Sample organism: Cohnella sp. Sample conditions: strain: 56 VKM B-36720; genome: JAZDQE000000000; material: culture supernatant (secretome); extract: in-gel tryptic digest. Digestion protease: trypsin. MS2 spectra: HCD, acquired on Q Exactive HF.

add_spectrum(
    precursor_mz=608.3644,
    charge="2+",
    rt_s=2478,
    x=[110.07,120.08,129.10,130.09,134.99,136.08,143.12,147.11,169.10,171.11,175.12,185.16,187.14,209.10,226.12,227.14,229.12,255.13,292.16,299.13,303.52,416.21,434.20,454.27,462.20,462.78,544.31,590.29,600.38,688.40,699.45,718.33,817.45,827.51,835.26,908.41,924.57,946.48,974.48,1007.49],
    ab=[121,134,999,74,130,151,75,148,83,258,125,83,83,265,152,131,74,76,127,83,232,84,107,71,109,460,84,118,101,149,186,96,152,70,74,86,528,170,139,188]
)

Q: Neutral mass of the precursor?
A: It comes to 1214.714 Da, via (m/z − 1.00728) × 2.

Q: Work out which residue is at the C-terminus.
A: It is arginine (R).

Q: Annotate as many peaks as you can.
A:
175.12 → y1 +R
600.38 → y5
699.45 → y6 +V
827.51 → y7 +Q
924.57 → y8 +P
462.78 → y8++
544.31 → y9++ +Y
292.16 → b2 +KY
454.27 → y8-NH3++
136.08 → Imm-Y

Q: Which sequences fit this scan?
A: KYPQVLVNVR, probability 99%

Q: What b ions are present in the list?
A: b2.

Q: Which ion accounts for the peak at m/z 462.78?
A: At m/z 462.78 the ion is y8++, which denotes the last 8 residues (PQVLVNVR), charge 2+.

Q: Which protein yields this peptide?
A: Phosphoglucosamine mutase (glmM, A0ABT6T9H8, Cohnella hashimotonis), residues 368 to 377; it is shared, with other genes numbering 1.